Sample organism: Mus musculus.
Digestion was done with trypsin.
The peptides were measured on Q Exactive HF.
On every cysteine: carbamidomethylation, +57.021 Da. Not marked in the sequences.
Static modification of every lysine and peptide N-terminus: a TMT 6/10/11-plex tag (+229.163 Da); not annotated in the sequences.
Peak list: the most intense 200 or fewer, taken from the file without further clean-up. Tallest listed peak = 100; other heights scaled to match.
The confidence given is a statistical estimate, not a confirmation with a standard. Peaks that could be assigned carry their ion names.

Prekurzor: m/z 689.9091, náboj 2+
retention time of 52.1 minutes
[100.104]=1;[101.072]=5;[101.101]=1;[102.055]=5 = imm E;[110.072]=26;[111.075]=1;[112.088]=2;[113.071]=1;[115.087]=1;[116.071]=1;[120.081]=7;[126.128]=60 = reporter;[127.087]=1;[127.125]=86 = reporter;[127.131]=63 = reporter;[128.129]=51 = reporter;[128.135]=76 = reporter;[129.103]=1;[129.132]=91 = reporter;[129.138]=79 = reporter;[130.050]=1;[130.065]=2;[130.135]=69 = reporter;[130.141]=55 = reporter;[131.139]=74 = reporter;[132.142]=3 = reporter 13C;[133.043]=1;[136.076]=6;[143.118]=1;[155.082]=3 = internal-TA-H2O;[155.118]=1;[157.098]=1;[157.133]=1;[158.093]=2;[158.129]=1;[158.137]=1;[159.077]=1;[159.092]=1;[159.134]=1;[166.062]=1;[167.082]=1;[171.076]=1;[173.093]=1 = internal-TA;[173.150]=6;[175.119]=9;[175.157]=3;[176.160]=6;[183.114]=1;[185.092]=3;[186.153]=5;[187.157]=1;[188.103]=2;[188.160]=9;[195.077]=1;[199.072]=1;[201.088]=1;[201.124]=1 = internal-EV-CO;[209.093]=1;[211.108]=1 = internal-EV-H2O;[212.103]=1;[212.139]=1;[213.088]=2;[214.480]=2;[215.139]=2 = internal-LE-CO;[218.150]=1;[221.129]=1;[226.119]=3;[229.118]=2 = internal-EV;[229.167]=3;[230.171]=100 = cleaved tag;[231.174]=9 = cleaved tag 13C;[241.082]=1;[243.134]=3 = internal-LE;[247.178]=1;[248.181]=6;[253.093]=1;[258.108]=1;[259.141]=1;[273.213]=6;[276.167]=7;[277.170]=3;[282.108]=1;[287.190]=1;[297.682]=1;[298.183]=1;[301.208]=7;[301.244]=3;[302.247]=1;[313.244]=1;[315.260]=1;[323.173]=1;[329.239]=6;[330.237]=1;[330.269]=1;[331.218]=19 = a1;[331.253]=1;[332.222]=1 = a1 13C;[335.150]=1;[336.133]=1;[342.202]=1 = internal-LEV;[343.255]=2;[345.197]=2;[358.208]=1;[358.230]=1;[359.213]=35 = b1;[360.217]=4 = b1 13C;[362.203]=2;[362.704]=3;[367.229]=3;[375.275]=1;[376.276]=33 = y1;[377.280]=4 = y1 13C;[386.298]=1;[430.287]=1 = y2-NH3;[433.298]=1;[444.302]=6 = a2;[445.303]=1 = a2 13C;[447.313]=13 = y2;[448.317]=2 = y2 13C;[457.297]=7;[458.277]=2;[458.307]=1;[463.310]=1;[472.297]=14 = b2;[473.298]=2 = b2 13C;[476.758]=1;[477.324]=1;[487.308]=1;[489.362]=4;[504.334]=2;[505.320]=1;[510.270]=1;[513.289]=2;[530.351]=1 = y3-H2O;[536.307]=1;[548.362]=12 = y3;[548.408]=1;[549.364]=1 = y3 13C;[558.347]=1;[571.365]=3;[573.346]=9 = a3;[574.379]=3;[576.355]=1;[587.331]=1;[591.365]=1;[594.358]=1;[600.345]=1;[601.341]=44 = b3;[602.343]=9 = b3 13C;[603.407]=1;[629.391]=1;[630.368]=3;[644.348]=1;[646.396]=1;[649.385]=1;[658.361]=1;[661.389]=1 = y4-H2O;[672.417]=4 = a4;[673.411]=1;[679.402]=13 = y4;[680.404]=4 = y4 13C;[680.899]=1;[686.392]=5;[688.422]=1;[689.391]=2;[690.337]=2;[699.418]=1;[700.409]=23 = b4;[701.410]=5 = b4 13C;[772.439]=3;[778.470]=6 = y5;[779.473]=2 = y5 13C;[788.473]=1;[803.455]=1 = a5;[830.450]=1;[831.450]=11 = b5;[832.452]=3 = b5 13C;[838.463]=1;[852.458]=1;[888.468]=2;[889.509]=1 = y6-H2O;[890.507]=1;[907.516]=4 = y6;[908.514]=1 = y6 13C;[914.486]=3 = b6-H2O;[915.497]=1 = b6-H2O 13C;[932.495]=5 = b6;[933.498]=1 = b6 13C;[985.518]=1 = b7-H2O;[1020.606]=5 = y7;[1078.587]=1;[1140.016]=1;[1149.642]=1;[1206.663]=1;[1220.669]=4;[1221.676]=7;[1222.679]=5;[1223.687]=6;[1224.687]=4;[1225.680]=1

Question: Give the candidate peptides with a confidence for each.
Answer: ELEVMTAK (99%)